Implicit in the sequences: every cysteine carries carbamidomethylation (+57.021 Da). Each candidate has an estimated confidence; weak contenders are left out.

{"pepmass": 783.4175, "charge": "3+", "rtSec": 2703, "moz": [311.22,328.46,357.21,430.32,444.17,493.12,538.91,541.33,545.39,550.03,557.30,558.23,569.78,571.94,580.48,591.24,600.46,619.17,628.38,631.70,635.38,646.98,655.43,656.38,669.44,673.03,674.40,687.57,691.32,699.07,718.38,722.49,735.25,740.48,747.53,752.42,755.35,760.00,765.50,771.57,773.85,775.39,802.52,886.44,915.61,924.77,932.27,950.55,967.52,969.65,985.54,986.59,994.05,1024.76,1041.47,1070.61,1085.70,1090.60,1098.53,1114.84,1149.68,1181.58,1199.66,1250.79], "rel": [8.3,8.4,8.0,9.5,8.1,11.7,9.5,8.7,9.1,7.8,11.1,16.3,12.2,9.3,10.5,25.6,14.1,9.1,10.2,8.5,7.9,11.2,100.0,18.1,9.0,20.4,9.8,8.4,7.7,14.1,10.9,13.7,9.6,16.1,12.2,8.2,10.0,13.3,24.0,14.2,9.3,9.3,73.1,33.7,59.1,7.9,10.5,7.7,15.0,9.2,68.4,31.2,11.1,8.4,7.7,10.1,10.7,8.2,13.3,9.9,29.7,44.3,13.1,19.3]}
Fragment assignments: 430.32 y4, 655.43 y6 +PQ, 802.52 y7 +F, 915.61 y8 +L, 1149.68 y10 +YA, 1250.79 y11 +T, 557.30 b5, 886.44 b8 +VDD, 985.54 b9 +V, 1098.53 b10 +L, 550.03 b10^2, 1199.66 b11 +T, 600.46 b11^2, 773.85 b14^2 +YAL, 969.65 y9-NH3, 967.52 b9-H2O, 1181.58 b11-H2O, 673.03 b12-H2O^2, 628.38 a6
Shortlist:
1. LADQEVDDVLTYALFPQIGLK (very high, 99%)
Modifications: none; Theoretical neutral mass: 2347.2311 Da; Precursor mass error: -0.2 ppm; Share of listed intensity explained: 52%; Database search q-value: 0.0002

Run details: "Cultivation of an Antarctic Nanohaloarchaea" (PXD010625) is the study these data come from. Recorded for this sample: run type: fraction series; organism: Candidatus Nanohaloarchaeum antarcticus with Halorubrum lacusprofundi (enrichment co-culture); material: cells (whole cell protein extract); extract: SDS-PAGE gel slice, in-gel trypsin digest; fraction: gel slice 95-175 kDa. The digestion used trypsin. The mass spectrometer used for acquisition was Orbitrap Fusion Lumos. Fragment m/z values are accurate only to about 0.5.